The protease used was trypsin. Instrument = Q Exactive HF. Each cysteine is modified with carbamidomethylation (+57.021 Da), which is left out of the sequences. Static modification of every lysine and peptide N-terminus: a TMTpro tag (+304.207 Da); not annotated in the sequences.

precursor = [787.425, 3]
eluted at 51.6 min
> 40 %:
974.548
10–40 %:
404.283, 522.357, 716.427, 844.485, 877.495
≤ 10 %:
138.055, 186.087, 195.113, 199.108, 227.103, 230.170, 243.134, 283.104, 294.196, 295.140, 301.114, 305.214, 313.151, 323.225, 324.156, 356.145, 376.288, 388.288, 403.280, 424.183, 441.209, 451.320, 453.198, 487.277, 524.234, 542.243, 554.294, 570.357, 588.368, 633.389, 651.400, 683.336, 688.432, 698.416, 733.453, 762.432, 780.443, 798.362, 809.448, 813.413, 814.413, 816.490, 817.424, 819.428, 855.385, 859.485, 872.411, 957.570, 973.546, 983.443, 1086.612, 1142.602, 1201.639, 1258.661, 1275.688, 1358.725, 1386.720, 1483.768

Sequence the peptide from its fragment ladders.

For the precursor at m/z 787.425 in charge state 3+, the neutral mass is 2359.253 Da.

The y ladder begins at 19.018 (water plus a proton) and is read from the C-terminus:
y1 451.320: +432.302 = K(+304.21)
y2 522.357: +71.037 = A
y3 651.400: +129.043 = E
y4 780.443: +129.043 = E
y5 877.495: +97.052 = P
y6 974.548: +97.053 = P
Gap from the last y ion to MH+: 1385.71 = an unassigned stretch

The b ions, taken from the N-terminus, build up from a proton (1.007):
b1 404.283: +403.276 = V with the terminal +304.21
b3 588.368: +184.085 = maybe P + S; order not shown
b4 716.427: +128.059 = Q
b5 844.485: +128.058 = Q
b6 957.570: +113.085 = L/I
b7 1086.612: +129.042 = E
b8 1201.639: +115.027 = D
b9 1258.661: +57.022 = G
b10 1386.720: +128.059 = Q
b11 1483.768: +97.048 = P

These steps get as far as V{184.085}QQLEDGQPPEEAK, leaving the gaps open. L stands for leucine or isoleucine, which have the same mass.

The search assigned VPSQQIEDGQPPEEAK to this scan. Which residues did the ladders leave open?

184.085: PS, 184.085 by calculation
The peptide's calculated mass is 2359.252 Da.

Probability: 0.99
Peak assignments:
186.087: int GQ
195.113: int PP
199.108: int PE-CO
227.103: int PE
243.134: int IE
295.140: int PSQ-H2O
301.114: int DGQ
305.214: whole tag
313.151: int PSQ
324.156: int PPE
356.145: int PEE
376.288: a1
404.283: b1
441.209: int PSQQ
451.320: y1
453.198: int PPEE
522.357: y2
524.234: int PPEEA
554.294: int PSQQI
570.357: b3-H2O
588.368: b3
633.389: y3-H2O
651.400: y3
683.336: int PSQQIE
688.432: a4
698.416: b4-H2O
716.427: b4
762.432: y4-H2O
780.443: y4
814.413: y12-NH3(2+)
816.490: a5
844.485: b5
859.485: y5-H2O
877.495: y5
957.570: b6
974.548: y6
1086.612: b7
1142.602: y8-NH3
1201.639: b8
1258.661: b9
1358.725: a10
1386.720: b10
1483.768: b11